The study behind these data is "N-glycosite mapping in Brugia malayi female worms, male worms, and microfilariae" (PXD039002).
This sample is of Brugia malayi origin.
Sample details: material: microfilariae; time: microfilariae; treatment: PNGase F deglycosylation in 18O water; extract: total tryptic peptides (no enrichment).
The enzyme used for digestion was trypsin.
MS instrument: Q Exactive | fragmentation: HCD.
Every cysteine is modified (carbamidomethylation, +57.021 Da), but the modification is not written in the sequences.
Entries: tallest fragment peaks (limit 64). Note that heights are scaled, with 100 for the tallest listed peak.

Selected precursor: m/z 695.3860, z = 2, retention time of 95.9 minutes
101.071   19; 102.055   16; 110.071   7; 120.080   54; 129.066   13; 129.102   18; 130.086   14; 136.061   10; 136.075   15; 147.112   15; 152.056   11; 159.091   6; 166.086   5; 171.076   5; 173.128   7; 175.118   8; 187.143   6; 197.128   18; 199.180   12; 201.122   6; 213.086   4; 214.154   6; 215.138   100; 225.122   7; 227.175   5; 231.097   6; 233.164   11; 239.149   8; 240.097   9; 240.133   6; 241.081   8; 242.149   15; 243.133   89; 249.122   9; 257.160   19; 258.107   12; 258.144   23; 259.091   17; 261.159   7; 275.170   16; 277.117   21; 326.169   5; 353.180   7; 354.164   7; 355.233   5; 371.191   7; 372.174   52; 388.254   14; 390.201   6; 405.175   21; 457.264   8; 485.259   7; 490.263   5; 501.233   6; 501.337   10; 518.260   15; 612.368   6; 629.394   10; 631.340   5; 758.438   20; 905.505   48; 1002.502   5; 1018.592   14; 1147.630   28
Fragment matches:
mz,ion
147.112,y1
275.170,y2
388.254,y3
501.337,y4
629.394,y5
758.438,y6
905.505,y7
1018.592,y8
1147.630,y9
243.133,b2
372.174,b3
485.259,b4
1002.502,b8
129.102,y1-H2O
130.086,y1-NH3
257.160,y2-H2O
258.144,y2-NH3
612.368,y5-NH3
225.122,b2-H2O
354.164,b3-H2O
215.138,a2
457.264,a4
199.180,internal LI-CO
214.154,internal QL-CO
227.175,internal LI
231.097,internal EE-CO
233.164,internal IF-CO
240.097,internal EQ-H2O
241.081,internal EE-H2O
242.149,internal QL
249.122,internal FE-CO
258.107,internal EQ
259.091,internal EE
261.159,internal IF
277.117,internal FE
353.180,internal EQL-H2O
355.233,internal QLI
371.191,internal EQL
390.201,internal EIF
405.175,internal FEQ
518.260,internal IFEQ
101.071,immonium Q
102.055,immonium E
120.080,immonium F
Top hit: LEEIFEQLIQK, very high
Molecular formula: C64H104N14O20 | Precursor error: +1.7 ppm | Explained intensity: 84% | Bond coverage: 9 of 10 | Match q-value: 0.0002 | Protein: BMA-NPP-6, isoform b (bma-npp-6, A0A0J9XTW7) | Protein positions: 1153-1163 | Organism: Brugia malayi | Neutral mass: 1388.757 Da | Order not fixed by the main ion series: L1-E2